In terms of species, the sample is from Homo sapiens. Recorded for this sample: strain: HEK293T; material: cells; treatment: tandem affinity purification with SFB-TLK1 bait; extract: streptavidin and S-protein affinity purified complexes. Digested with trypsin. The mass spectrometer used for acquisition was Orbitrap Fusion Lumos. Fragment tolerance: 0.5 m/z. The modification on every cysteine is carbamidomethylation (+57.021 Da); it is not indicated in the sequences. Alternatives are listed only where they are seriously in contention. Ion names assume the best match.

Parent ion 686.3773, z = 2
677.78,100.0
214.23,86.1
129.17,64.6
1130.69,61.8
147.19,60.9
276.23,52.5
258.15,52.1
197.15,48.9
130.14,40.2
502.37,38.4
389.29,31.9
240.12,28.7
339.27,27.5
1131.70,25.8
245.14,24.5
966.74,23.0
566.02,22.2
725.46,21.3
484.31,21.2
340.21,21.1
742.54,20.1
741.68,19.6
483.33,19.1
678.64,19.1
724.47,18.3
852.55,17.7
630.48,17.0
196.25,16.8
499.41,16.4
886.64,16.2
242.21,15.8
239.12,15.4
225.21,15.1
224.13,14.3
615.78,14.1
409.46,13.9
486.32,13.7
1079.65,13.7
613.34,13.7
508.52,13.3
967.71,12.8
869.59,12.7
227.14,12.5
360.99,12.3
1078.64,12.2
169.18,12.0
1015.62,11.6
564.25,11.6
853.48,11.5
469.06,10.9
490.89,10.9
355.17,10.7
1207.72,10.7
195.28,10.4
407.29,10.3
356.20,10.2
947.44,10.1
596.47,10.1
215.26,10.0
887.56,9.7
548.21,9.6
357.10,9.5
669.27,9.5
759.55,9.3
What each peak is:
ion	m/z
precursor-H2O 2+	677.78
a(2)	214.23
y(1)-H2O	129.17
y(9)	1130.69
y(1)	147.19
y(2)	276.23
y(4)	502.37
y(3)	389.29
b(3)-H2O	339.27
y(9) 13C	1131.70
y(9) 2+	566.02
b(6)-NH3	725.46
b(6)	742.54
b(6)-H2O	724.47
b(7)-H2O	852.55
y(5)	630.48
y(7)	886.64
b(2)	242.21
b(2)-NH3	225.21
b(2)-H2O	224.13
b(4)	486.32
b(9)-NH3	1079.65
y(8) 2+	508.52
y(7)-NH3	869.59
b(9)-H2O	1078.64
y(8)	1015.62
b(10)-H2O	1207.72
y(7) 13C	887.56
Peptide matches:
#1 QIDEQQKLLEK | 0.99
Modifications: none
Explained intensity: 57%
Bond coverage: 8 of 10
Protein match: Serine/threonine-protein kinase tousled-like 1 (TLK1, Q9UKI8)
Location: 252-262
Precursor neutral mass: 1370.740 Da
Residues whose order the peaks leave open: Q1-I2